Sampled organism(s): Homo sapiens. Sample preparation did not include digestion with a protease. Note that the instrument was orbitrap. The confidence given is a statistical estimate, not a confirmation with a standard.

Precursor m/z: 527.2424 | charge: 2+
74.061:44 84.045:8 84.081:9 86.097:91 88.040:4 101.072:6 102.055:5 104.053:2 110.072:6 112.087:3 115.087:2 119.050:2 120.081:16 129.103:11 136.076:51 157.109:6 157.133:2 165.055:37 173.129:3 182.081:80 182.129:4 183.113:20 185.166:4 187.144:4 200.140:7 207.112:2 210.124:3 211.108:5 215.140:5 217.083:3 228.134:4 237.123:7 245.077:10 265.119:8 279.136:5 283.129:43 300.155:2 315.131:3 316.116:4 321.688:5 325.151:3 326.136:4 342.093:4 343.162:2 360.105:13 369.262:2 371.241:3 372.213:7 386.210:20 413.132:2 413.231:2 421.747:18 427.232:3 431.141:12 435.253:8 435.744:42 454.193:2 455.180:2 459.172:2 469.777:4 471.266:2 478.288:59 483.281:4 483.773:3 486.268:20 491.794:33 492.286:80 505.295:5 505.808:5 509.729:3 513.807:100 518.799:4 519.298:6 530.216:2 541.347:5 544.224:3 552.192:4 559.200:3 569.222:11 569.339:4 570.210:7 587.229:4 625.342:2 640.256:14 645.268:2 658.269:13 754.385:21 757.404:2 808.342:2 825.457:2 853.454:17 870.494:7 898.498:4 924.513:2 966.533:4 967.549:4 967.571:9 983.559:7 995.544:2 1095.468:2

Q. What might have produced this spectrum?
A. QVDEDALTY
Estimated confidence: 99%

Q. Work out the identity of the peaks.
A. 74.061 (immonium T); 84.045 (immonium E-H2O); 86.097 (immonium L/I); 88.040 (immonium D); 101.072 (a1); 102.055 (immonium E); 136.076 (immonium Y); 182.081 (y1); 200.140 (a2); 210.124 (b2-H2O); 211.108 (b2-NH3); 228.134 (b2); 265.119 (y2-H2O); 283.129 (y2); 300.155 (int. DAL); 316.116 (int. EDA); 325.151 (b3-H2O); 326.136 (b3-NH3); 342.093 (int. DED-H2O); 343.162 (b3); 360.105 (int. DED); 431.141 (int. DEDA); 454.193 (b4-H2O); 455.180 (b4-NH3); 459.172 (int. VDED); 569.222 (b5-H2O); 570.210 (b5-NH3); 587.229 (b5); 640.256 (b6-H2O); 658.269 (b6); 808.342 (y7-H2O)